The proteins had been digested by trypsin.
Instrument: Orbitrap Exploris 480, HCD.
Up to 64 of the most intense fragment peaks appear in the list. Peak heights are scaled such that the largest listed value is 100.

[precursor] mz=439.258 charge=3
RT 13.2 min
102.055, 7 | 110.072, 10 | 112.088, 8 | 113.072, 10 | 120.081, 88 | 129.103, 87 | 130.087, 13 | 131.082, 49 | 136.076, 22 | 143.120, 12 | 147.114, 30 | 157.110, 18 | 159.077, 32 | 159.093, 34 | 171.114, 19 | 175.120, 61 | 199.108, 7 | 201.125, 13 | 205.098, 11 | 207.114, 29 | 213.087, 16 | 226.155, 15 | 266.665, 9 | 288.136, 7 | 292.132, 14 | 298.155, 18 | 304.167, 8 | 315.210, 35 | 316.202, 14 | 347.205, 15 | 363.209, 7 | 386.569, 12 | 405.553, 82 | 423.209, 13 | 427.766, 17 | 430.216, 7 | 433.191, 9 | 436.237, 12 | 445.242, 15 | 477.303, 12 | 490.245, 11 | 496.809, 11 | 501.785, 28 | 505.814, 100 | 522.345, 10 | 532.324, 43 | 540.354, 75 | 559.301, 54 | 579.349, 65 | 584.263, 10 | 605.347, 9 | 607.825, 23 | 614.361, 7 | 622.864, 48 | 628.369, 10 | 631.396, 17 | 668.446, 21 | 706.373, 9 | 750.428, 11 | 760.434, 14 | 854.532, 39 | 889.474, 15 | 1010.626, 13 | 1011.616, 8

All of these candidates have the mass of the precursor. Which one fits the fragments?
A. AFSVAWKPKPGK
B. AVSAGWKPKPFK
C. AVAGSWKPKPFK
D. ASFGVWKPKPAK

D
Matching b and y ions: 4 for A, 3 for B, 3 for C and 11 for D.

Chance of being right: 0.99
Identified fragments:
- 147.11: y1
- 540.35: y5
- 668.45: y6
- 854.53: y7
- 427.77: y7++
- 477.30: y8++
- 1010.63: y9
- 505.81: y9++
- 579.35: y10++
- 386.57: y10+++
- 622.86: y11++
- 159.08: b2
- 129.10: y1-H2O
- 130.09: y1-NH3
- 201.13: y2-NH3
- 288.14: b3-H2O
- 131.08: a2
- 205.10: internal-FG
- 226.16: internal-KP
- 292.13: internal-SFG
- 304.17: internal-FGV
- 490.25: internal-FGVW
- 120.08: F immonium
- 159.09: W immonium
Another precursor seems to contribute: TPDLEEVGKTAR/3 at m/z 439.24, with y1 175.12, b2 199.11, y3 347.21, y5 532.32, y6 631.40, y7 760.43, y8 889.47